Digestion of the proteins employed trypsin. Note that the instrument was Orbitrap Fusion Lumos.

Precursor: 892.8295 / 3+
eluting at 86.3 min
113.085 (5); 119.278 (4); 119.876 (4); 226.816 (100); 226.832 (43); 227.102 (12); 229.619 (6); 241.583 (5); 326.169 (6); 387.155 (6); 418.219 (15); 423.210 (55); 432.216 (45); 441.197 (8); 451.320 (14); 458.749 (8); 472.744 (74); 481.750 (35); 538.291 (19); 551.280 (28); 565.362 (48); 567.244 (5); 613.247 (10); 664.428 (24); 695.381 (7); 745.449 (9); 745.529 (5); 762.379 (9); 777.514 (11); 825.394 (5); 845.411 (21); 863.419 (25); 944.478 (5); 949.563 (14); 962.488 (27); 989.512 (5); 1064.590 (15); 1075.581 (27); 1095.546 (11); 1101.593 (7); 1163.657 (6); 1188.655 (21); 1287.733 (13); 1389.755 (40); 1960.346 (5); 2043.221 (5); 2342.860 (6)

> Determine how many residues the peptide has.
19 residues in total.

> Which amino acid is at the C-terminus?
K, lysine.

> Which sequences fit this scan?
[TMTpro]-MDPNTVLIVPEVN[Deamidated]GDLVNK[TMTpro]
Est. probability: 99%
Alternatives: none

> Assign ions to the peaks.
227.102: int PE
326.169: int VPE
441.197: int PEVN[Deamidated]
451.320: y(1)
551.280: b(2)
565.362: y(2)
613.247: int PEVN[Deamidated]GD
664.428: y(3)
695.381: y(10)^2
762.379: b(4)
777.514: y(4)
845.411: b(5)-18
863.419: b(5)
944.478: b(6)-18
949.563: y(6)
962.488: b(6)
1064.590: y(7)
1075.581: b(7)
1163.657: y(8)
1188.655: b(8)
1287.733: b(9)
1389.755: y(10)

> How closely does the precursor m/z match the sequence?
Theoretical m/z = 892.8306, thus error = -1.3 ppm.

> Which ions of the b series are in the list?
b2, b4, b5, b6, b7, b8 and b9.

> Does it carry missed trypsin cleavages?
No, none.